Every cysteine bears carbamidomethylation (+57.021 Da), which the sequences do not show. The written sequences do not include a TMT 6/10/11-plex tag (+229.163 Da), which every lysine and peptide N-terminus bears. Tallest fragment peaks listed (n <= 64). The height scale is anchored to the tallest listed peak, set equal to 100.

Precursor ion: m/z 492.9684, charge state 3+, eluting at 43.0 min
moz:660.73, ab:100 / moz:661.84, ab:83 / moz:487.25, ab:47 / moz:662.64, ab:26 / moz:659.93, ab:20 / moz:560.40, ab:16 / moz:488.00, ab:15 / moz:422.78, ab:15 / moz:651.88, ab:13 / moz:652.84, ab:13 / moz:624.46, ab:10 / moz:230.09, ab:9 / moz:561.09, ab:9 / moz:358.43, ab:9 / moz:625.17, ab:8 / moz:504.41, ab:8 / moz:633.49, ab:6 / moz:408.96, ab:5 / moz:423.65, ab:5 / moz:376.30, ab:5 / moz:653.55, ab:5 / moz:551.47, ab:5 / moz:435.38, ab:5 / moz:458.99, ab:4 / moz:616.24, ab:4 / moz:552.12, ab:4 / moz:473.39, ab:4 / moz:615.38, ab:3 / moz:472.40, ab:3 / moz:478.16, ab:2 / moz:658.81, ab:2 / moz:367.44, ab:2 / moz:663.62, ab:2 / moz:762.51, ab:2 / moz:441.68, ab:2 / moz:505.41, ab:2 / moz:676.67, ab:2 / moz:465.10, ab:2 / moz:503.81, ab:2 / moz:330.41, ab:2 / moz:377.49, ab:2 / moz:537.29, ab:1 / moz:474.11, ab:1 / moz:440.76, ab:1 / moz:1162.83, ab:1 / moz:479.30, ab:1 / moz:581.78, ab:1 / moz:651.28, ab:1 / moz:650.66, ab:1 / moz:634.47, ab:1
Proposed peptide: SSLGSRQKR (50%)
Labelled peaks: y_3+ 660.73, y_4++ 408.96, b_7++ 473.39, b_8++ 651.88, a_2+ 376.30, precursor-H2O+++ 487.25

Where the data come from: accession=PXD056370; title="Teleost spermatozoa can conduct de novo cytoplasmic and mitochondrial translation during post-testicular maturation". Sample source (organism): Sparus aurata. Proteins were proteolysed with trypsin. The technique used to fragment the peptides was CID. Fragment m/z values are accurate only to about 0.5.